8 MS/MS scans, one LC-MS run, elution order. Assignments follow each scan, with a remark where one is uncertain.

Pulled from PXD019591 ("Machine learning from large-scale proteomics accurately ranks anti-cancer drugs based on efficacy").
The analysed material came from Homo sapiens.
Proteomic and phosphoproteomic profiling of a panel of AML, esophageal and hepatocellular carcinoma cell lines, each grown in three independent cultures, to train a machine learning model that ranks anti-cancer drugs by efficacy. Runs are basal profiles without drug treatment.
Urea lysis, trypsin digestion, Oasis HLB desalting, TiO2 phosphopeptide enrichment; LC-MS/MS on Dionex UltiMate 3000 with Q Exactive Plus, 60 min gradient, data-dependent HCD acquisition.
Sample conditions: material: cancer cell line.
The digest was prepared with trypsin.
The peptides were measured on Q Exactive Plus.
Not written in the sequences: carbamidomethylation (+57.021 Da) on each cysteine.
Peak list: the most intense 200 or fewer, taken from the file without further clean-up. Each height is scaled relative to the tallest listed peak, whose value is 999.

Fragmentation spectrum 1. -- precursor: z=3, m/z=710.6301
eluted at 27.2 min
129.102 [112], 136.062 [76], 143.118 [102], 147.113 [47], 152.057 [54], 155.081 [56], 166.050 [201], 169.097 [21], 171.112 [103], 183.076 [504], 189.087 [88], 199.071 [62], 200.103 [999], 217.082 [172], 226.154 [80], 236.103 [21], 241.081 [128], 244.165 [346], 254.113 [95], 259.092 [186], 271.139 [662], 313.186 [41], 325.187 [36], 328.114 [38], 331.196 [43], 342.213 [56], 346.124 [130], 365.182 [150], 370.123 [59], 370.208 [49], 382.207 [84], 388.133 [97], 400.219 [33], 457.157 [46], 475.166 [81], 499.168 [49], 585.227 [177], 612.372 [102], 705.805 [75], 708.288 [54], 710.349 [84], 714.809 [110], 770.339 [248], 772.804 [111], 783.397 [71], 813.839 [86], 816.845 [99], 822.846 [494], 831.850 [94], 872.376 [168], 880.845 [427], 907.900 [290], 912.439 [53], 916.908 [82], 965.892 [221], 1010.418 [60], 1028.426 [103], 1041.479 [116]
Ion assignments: 200.103 [b2] | 271.139 [b3] | 183.076 [b2-NH3] | 880.845 [y15 2+] | 244.165 [y2] | 770.339 [y7] | 965.892 [y17 2+] | 259.092 [EE internal] | 585.227 [y5] | 217.082 [SE internal] | 346.124 [SEE internal] | 241.081 [EE-H2O internal] | 129.102 [y1-H2O] | 772.804 [y13 2+] | 171.112 [AV internal] | 1028.426 [y9] | 143.118 [AV-CO internal] | 816.845 [b15 2+] | 388.133 [EEE internal] | 254.113 [b3-NH3] | 831.850 [y15-H3PO4 2+] | 189.087 [SE-CO internal] | 916.908 [y17-H3PO4 2+] | 475.166 [SEEE internal] | 226.154 [y2-H2O] | 199.071 [SE-H2O internal] | 1010.418 [y9-H2O] | 370.123 [EEE-H2O internal] | 342.213 [a4] | 708.288 [y12 2+] | 370.208 [b4] | 147.113 [y1] | 313.186 [y3-H3PO4] | 328.114 [SEE-H2O internal] | 400.219 [y4-H3PO4]
Putative peptide: AQAVSEEEEEEEGKSSS[Phospho]PK [possible]; alternatively AQAVSEEEEEEEGKSS[Phospho]SPK [unlikely]; alternatively AQAVSEEEEEEEGKS[Phospho]SSPK [unlikely]

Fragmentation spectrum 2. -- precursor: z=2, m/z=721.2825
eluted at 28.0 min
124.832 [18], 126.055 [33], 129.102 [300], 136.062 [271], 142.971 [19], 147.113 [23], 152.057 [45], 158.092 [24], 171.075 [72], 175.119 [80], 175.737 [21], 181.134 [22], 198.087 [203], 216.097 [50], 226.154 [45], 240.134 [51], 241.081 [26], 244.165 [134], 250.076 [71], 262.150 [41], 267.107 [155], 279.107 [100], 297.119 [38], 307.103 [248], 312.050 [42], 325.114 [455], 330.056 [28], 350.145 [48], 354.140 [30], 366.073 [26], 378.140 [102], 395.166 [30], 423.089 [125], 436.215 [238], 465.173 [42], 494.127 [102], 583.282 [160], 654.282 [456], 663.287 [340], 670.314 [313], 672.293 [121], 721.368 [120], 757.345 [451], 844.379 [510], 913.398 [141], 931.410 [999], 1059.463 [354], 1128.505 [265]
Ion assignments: 931.410 [y9] | 844.379 [y8] | 757.345 [y7] | 1059.463 [y11] | 670.314 [y6] | 436.215 [y4] | 198.087 [b2-H2O] | 583.282 [y5] | 913.398 [y9-H2O] | 423.089 [b4-NH3] | 672.293 [precursor-H3PO4 2+] | 494.127 [b5-NH3] | 175.119 [y1] | 216.097 [b2] | 262.150 [y2] | 366.073 [b3-NH3] | 158.092 [y1-NH3]
Putative peptide: QSS[Phospho]GASSSSFSSSR [probable]; alternatively QS[Phospho]SGASSSSFSSSR [unlikely]
Calculated monoisotopic mass: 1440.5518 Da
Error: -1.0 ppm
Cleavages seen: 10 of 13
Stretches of unproven order: Q1-S2, G4-A5

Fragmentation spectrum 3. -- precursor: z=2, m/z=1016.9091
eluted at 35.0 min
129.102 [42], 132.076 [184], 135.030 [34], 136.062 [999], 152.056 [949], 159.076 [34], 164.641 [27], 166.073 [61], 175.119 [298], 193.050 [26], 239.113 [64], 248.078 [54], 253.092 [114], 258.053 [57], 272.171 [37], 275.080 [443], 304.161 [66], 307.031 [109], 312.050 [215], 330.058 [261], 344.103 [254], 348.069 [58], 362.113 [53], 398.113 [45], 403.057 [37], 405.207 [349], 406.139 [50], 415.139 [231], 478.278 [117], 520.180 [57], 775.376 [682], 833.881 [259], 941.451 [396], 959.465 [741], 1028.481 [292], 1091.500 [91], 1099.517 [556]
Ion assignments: 959.465 [y8] | 775.376 [y6] | 1099.517 [y10-H3PO4] | 275.080 [b2] | 941.451 [y8-H2O] | 405.207 [y3] | 175.119 [y1] | 1028.481 [y9-H3PO4] | 344.103 [b3-H2O] | 415.139 [b4-H2O] | 304.161 [y2] | 520.180 [b5] | 258.053 [b2-NH3] | 362.113 [b3] | 406.139 [CSAS internal] | 159.076 [SA internal]
Putative peptide: NCSASTSQAS[Phospho]PSPCITER [likely]; alternatively NCSASTSQASPS[Phospho]PCITER [unlikely]

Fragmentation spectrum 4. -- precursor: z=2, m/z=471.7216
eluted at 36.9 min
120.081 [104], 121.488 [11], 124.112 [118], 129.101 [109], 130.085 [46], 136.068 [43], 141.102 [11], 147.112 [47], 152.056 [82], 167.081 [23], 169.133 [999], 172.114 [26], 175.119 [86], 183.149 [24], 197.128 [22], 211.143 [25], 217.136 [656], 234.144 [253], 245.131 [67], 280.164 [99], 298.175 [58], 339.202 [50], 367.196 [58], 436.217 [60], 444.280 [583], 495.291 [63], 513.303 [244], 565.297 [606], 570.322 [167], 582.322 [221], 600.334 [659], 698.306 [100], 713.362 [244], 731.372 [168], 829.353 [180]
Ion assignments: 600.334 [y6-H3PO4] | 217.136 [a2] | 444.280 [y4] | 234.144 [y2] | 513.303 [y5-H3PO4] | 829.353 [y7] | 731.372 [y7-H3PO4] | 129.101 [y1-H2O] | 698.306 [y6] | 280.164 [PLS-H2O internal] | 245.131 [b2] | 298.175 [PLS internal] | 147.112 [y1] | 130.085 [y1-NH3] | 211.143 [PL internal] | 183.149 [PL-CO internal]
Putative peptide: IMSS[Phospho]PLSK [probable]
Calculated monoisotopic mass: 941.4293 Da
Error: -0.7 ppm
Cleavages seen: 5 of 7
Stretches of unproven order: S3-S4, P5-L6

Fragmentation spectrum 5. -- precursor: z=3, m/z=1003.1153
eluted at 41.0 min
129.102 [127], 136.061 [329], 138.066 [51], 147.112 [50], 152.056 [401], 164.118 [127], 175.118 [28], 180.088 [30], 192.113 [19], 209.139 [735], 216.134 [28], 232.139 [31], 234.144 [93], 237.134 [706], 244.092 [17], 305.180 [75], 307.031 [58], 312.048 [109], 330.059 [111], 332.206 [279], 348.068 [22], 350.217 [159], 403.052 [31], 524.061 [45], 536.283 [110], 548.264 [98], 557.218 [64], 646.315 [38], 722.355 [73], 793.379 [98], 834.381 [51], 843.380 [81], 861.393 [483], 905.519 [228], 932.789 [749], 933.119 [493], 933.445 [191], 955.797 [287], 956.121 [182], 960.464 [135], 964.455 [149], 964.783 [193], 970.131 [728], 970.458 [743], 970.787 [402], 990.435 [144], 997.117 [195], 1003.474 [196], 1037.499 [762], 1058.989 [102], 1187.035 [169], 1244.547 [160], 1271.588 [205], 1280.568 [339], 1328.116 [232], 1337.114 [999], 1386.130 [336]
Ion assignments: 1337.114 [y24-H3PO4 2+] | 209.139 [a2] | 237.134 [b2] | 861.393 [y8] | 1280.568 [y23-H3PO4 2+] | 332.206 [b3-H2O] | 997.117 [precursor-H2O 3+] | 350.217 [b3] | 990.435 [y9] | 960.464 [b17-H3PO4 2+] | 129.102 [y1-H2O] | 536.283 [b5] | 1058.989 [y19-H3PO4 2+] | 548.264 [y5] | 793.379 [b7] | 234.144 [y2] | 843.380 [y8-H2O] | 305.180 [y3] | 557.218 [PSENE internal] | 147.112 [y1] | 216.134 [y2-H2O] | 244.092 [DQ internal]
Putative peptide: HVIADQEVMETNRVES[Phospho]VEPSENEASK [likely]; alternatively HVIADQEVMET[Phospho]NRVESVEPSENEASK [unlikely]

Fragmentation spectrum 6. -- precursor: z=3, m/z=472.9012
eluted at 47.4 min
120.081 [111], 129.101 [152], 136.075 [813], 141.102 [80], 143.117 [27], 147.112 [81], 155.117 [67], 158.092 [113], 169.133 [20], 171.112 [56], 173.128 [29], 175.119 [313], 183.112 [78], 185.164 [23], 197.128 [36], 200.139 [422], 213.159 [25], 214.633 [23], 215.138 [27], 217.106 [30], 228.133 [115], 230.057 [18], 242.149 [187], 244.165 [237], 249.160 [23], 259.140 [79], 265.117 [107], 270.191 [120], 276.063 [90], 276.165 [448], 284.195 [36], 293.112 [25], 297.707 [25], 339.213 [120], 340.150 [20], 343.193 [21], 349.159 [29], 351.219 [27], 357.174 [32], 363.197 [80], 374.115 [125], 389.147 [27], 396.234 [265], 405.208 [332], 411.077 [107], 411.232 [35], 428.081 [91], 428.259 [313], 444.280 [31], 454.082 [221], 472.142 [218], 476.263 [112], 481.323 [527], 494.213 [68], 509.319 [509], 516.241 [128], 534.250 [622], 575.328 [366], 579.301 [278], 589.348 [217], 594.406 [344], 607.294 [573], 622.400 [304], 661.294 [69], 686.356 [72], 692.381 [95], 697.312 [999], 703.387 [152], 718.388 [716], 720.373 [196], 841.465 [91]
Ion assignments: 697.312 [y5] | 136.075 [immonium Y] | 534.250 [y4] | 607.294 [b5] | 509.319 [b5-H3PO4] | 276.165 [y2] | 405.208 [y3] | 175.119 [y1] | 622.400 [b6-H3PO4] | 579.301 [a5] | 396.234 [b4-H3PO4] | 720.373 [b6] | 516.241 [y4-H2O] | 339.213 [b3-H3PO4] | 270.191 [b2] | 158.092 [y1-NH3] | 265.117 [YE-CO internal] | 692.381 [a6] | 259.140 [y2-NH3] | 494.213 [b4] | 171.112 [GL internal] | 284.195 [GLI internal] | 349.159 [y5 2+] | 143.117 [GL-CO internal] | 293.112 [YE internal] | 340.150 [y5-H2O 2+]
Putative peptide: RIS[Phospho]GLIYEETR [confident]
Calculated monoisotopic mass: 1415.6810 Da
Error: +0.5 ppm
Cleavages seen: 8 of 10
Stretches of unproven order: R1-I2, S3-G4

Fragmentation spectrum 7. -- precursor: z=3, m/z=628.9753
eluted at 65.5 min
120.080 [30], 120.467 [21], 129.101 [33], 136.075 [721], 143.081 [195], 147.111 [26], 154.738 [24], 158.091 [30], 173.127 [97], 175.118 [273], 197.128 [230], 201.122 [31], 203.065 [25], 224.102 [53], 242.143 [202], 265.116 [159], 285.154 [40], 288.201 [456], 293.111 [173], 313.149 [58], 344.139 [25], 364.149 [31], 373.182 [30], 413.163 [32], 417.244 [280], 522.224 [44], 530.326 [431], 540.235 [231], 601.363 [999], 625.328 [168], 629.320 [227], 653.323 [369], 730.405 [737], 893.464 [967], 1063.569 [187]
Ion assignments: 601.363 [y5] | 893.464 [y7] | 730.405 [y6] | 136.075 [immonium Y] | 288.201 [y2] | 530.326 [y4] | 417.244 [y3] | 175.118 [y1] | 197.128 [VP internal] | 143.081 [b2] | 1063.569 [y9] | 293.111 [YE internal] | 265.116 [YE-CO internal] | 313.149 [PSGA internal] | 364.149 [YEA internal] | 158.091 [y1-NH3]
Putative peptide: AAVPSGAS[Phospho]TGIYEALELR [possible]; alternatively AAVPS[Phospho]GASTGIYEALELR [possible]; alternatively AAVPSGAST[Phospho]GIYEALELR [unlikely]

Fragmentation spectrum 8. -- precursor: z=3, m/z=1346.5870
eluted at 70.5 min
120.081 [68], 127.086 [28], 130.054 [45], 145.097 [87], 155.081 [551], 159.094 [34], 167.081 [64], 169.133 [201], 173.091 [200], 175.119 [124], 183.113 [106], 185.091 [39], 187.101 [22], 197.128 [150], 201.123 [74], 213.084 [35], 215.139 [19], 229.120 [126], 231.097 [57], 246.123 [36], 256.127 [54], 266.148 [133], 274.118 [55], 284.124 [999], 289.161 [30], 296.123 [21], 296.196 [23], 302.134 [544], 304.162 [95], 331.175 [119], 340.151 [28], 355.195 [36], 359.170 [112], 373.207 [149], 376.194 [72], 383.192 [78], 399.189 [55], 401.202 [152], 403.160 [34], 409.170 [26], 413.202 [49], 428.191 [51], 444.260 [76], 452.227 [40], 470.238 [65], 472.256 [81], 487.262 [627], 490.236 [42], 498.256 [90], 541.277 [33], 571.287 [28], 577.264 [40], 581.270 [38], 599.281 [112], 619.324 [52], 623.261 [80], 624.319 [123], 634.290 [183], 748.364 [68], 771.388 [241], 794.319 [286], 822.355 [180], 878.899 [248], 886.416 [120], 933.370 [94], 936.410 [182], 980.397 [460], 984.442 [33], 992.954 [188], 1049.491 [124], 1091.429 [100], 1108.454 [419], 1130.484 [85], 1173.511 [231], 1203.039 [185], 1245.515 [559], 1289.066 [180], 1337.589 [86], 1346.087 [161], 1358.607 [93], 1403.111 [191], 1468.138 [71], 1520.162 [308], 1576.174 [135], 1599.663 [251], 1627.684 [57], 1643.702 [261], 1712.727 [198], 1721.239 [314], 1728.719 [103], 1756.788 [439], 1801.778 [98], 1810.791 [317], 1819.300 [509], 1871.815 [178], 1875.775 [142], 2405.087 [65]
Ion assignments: 284.124 [b3-H2O] | 155.081 [b2-H2O] | 302.134 [b3] | 1819.300 [y31 2+] | 1756.788 [y15] | 1810.791 [y31-NH3 2+] | 1721.239 [y29 2+] | 1520.162 [y26 2+] | 1643.702 [y14] | 878.899 [y15 2+] | 169.133 [VP-CO internal] | 173.091 [b2] | 1712.727 [y29-NH3 2+] | 1403.111 [y24 2+] | 992.954 [y17 2+] | 1203.039 [y20 2+] | 936.410 [y16 2+] | 822.355 [y14 2+] | 1289.066 [y22 2+] | 1871.815 [y16] | 401.202 [b4] | 197.128 [VP internal] | 1576.174 [y27-NH3 2+] | 229.120 [EV internal] | 175.119 [y1] | 1049.491 [y18 2+] | 599.281 [PVSWE internal] | 359.170 [y3-NH3] | 498.256 [b5] | 145.097 [a2] | 1337.589 [y23-NH3 2+] | 383.192 [b4-H2O] | 201.123 [EV-CO internal] | 376.194 [y3] | 1468.138 [y25-NH3 2+] | 120.081 [immonium F] | 2405.087 [y20] | 231.097 [TE internal] | 274.118 [SW internal] | 246.123 [SW-CO internal] | 159.094 [immonium W] | 984.442 [y17-NH3 2+] | 289.161 [y2] | 296.196 [VPV internal]
Putative peptide: ATEVPVSWESFNNGDCFILDLGNDIYQWCGSSSNR [probable]
Calculated monoisotopic mass: 4036.7632 Da
Error: -6.0 ppm
Cleavages seen: 17 of 34
Stretches of unproven order: A1-T2, S7-E9, S10-F11, G14-D15, C16-F17, G22-S32